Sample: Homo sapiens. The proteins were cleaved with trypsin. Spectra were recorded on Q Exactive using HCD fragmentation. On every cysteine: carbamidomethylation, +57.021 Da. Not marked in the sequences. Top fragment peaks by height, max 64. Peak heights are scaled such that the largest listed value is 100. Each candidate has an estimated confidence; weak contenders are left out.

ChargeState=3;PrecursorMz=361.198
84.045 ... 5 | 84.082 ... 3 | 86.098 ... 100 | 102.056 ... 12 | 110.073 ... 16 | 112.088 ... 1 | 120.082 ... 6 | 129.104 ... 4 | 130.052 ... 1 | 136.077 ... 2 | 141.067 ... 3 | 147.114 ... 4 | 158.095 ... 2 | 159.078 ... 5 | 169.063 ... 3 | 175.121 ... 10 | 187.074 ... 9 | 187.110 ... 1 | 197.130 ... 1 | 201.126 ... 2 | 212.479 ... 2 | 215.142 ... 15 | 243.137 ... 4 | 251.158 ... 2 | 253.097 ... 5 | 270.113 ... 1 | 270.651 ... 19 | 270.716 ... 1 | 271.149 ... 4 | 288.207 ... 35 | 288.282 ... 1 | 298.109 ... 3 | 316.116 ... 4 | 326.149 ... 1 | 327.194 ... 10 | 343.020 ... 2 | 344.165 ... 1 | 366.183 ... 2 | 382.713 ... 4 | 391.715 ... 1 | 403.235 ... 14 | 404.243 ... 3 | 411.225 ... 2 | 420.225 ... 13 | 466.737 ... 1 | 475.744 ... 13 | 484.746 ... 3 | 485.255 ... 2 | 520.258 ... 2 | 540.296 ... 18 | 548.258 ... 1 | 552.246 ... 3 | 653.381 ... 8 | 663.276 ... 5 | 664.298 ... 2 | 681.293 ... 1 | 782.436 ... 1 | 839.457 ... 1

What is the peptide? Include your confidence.
1. LEGELHDLR 99%

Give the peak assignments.
immonium E-H2O 84.045, immonium L/I 86.098, immonium E 102.056, immonium H 110.073, immonium R-NH3 112.088, y1-NH3 158.095, internal-EG-CO 159.078, internal-EG-H2O 169.063, y1 175.121, internal-EG 187.074, a2 215.142, b2 243.137, internal-HD 253.097, y4^2 270.651, y2 288.207, internal-EGE-H2O 298.109, internal-EGE 316.116, y5^2 327.194, internal-LHD 366.183, y6-H2O^2 382.713, y6^2 391.715, y3 403.235, y7-H2O^2 411.225, y7^2 420.225, y8-H2O^2 475.744, y8^2 484.746, y4 540.296, y5 653.381